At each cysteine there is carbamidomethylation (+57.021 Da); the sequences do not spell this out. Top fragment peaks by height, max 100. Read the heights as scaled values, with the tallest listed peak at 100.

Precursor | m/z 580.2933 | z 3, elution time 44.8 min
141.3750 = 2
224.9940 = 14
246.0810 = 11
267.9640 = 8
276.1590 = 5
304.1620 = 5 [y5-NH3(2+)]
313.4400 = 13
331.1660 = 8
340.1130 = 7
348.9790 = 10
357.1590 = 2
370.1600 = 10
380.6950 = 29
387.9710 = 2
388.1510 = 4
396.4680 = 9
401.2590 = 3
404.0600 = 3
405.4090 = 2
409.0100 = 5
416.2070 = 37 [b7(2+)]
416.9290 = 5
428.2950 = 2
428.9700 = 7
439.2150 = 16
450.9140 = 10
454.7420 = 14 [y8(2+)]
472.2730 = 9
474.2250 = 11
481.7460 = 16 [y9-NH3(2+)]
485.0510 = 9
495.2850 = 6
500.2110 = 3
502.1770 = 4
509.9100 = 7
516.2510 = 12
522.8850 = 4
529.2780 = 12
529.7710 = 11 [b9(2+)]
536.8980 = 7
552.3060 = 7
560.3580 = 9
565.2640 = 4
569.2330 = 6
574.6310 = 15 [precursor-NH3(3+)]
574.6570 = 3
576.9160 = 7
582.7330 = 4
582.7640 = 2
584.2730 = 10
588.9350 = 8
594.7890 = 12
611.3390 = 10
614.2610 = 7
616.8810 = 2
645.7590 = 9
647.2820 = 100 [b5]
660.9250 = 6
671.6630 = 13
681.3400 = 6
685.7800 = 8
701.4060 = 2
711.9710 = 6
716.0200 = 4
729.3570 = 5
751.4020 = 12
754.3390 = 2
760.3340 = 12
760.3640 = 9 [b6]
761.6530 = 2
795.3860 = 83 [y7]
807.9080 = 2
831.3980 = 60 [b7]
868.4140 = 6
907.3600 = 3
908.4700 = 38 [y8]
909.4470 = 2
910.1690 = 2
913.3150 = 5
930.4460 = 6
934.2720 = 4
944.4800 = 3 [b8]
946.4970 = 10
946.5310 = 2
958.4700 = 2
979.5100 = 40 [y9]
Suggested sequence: CRGCILAINGNLSYK
Estimated confidence: 0.70
Lower-ranked matches: anything else 0.30

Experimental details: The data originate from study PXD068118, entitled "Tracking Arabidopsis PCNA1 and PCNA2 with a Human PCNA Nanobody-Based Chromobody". The sample comes from Arabidopsis thaliana. Enzymatic digestion was performed using trypsin. Spectra were acquired on timsTOF Pro 2.